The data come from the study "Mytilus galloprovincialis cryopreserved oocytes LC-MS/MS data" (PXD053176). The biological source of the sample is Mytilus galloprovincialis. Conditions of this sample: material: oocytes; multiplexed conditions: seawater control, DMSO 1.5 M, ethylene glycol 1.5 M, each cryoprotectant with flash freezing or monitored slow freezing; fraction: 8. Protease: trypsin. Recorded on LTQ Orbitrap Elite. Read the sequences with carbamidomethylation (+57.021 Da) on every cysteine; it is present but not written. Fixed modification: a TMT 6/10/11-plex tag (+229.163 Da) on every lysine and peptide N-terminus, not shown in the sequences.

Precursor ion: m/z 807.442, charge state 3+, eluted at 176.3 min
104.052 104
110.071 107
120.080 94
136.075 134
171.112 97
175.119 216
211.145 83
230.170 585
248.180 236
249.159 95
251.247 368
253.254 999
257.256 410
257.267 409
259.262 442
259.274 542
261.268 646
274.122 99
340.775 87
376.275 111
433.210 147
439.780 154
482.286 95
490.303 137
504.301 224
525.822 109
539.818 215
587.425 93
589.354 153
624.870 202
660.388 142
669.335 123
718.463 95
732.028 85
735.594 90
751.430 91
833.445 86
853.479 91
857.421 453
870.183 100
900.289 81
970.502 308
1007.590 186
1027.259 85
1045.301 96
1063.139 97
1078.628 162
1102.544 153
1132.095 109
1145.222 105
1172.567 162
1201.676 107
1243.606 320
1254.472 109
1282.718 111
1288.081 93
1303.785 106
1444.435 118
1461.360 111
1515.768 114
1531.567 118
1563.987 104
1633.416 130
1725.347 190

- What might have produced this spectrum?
  * KMSTTAVAAMLSTMLYSR (0.99)

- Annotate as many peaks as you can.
  175.119 -> y1; 669.335 -> y5; 857.421 -> y7; 970.502 -> y8; 1172.567 -> y10; 1243.606 -> y11; 587.425 -> b1; 718.463 -> b2; 1007.590 -> b5; 504.301 -> b5^2; 1078.628 -> b6; 539.818 -> b6^2; 589.354 -> b7^2; 624.870 -> b8^2; 660.388 -> b9^2; 274.122 -> internal-AAM; 433.210 -> internal-MLST; 104.052 -> Imm-M; 136.075 -> Imm-Y; 230.170 -> whole tag